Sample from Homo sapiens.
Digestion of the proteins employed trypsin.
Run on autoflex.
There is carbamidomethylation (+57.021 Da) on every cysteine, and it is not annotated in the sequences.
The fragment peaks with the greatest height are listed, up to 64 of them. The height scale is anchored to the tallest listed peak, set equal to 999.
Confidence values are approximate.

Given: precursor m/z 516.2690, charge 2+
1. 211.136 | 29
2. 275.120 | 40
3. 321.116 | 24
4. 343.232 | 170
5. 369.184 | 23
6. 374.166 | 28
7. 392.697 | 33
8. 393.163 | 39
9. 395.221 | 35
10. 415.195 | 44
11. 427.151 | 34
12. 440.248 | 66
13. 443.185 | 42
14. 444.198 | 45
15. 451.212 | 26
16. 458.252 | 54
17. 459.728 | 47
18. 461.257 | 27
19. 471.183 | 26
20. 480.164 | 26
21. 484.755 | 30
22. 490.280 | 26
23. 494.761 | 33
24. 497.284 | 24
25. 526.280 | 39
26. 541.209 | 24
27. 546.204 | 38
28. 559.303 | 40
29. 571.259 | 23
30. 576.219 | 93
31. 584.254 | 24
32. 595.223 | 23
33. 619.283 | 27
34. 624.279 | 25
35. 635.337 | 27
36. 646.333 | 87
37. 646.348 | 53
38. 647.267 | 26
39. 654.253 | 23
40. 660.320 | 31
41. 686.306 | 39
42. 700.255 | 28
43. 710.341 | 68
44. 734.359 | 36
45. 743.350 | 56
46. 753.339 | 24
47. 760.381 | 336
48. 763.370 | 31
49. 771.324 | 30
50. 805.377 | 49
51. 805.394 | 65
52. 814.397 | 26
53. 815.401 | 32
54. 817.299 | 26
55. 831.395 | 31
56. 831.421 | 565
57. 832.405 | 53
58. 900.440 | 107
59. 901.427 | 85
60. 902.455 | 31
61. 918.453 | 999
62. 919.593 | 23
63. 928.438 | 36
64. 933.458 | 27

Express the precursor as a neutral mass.
The m/z less the proton mass (1.00728), all multiplied by 2, is 1030.523 Da.

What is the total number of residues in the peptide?
Peptide length = 10 residues.

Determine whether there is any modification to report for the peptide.
No modifications to list.

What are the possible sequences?
ISANSTDPVK (prob. 99%)

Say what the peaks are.
ion	m/z
y3	343.232
b4-NH3	369.184
int ANST	374.166
y4-H2O	440.248
y9-NH3++	451.212
y4	458.252
y9++	459.728
y5	559.303
y6	646.348
y7-NH3	743.350
y7	760.381
y8-NH3	814.397
y8	831.421
y9-H2O	900.440
y9-NH3	901.427
y9	918.453

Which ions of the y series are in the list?
y3, y4, y5, y6, y7, y8 and y9.

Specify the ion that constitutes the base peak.
m/z 918.453 = y9; the last 9 residues (SANSTDPVK), charge 1+.